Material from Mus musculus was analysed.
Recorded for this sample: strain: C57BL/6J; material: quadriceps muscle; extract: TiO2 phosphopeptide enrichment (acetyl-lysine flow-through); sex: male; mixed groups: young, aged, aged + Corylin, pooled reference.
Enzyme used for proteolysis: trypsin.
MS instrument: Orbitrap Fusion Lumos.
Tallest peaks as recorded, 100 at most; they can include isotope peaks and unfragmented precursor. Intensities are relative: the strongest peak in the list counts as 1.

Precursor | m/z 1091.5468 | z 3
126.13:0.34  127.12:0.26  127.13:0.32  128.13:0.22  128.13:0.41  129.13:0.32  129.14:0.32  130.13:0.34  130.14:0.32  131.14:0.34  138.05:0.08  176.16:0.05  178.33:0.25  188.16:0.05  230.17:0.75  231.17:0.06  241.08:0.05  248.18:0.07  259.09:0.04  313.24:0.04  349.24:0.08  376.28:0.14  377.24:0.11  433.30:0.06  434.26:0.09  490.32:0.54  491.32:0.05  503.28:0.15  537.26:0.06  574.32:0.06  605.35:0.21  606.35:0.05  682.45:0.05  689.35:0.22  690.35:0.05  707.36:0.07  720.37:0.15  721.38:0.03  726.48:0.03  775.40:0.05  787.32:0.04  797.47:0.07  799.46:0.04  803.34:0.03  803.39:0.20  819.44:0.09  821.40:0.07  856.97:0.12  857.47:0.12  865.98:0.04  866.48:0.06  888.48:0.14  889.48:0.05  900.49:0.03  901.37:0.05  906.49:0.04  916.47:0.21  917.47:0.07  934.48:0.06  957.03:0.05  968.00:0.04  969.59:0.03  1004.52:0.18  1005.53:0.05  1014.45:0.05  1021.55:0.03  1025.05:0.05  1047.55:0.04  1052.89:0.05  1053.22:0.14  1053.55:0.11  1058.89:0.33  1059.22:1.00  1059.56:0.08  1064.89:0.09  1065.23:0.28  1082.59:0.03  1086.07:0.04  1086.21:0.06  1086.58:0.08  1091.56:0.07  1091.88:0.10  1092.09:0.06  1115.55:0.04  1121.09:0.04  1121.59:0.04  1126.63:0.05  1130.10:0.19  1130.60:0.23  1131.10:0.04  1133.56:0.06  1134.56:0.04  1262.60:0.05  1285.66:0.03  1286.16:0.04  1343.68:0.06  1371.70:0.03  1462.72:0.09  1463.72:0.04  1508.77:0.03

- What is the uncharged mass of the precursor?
  Subtract 1.00728 from the m/z and multiply the result by 3: 3271.619 Da.

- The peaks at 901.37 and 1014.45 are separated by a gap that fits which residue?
  Between the peaks lies a gap of 113.08, matching leucine or isoleucine (L/I), for which the residue mass is 113.08.

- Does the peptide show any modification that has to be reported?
  Yes, a TMT 6/10/11-plex tag on the N-terminus, phosphorylation on S3, a TMT 6/10/11-plex tag on K11 and a TMT 6/10/11-plex tag on K24.

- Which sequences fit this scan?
  [TMT6plex]-FGS[Phospho]ADNIPNLK[TMT6plex]DSLEEGQVDDGGK[TMT6plex]
Match probability: 0.99

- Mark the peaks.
  parent-98^3 13C 1059.22
tag ion 230.17
y3 490.32
tag reporter 128.13
tag reporter 126.13
tag reporter 131.14
tag reporter 130.13
parent-98^3 1058.89
tag reporter 130.14
tag reporter 127.13
tag reporter 129.13
tag reporter 129.14
tag reporter 127.12
y17^2 13C 1130.60
tag reporter 128.13
b5-98 689.35
y4 605.35
b7-98 916.47
b6-98 803.39
y17^2 1130.10
y8 1004.52
y5 720.37
b3-98 503.28
y1 376.28
b12-98^2 13C 857.47
b12-98^2 856.97
b1 377.24
y6 819.44
b2 434.26
y12 1462.72
parent-98^3 13C2 1059.56
a1 349.24
b16-98^2 13C 1086.58
b7-98 13C 917.47
internal PNLK[TMT6plex]D 797.47
y2 433.30
y9 1133.56
b4-98 574.32
tag ion 13C 231.17
internal EE-18 241.08
y10 1262.60
y4 13C 606.35
b14-98^2 957.03
internal PNLK[TMT6plex] 682.45
y3 13C 491.32
b6 901.37
b5-98 13C 690.35
b7 1014.45
y8 13C 1005.53
y17-18^2 13C 1121.59
y9-18 1115.55
b5 787.32
b16-98^2 1086.07
y14^2 968.00
internal EE 259.09
y9 13C 1134.56
y17-18^2 1121.09
b20-98^2 13C 1286.16
y12 13C 1463.72
b11-98^2 799.46
y17^2 13C2 1131.10
b15-98^2 1021.55
b13-98^2 900.49
b20-98^2 1285.66
y5 13C 721.38

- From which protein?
  Transmembrane and coiled-coil domains protein 1 (Tmcc1, Q69ZZ6), residues 376 to 399.

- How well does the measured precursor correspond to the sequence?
  Expected m/z 1091.5479; deviation -1.0 ppm.

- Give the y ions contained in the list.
  y1, y2, y3, y4, y5, y6, y8, y9, y10, y12, y14 and y17.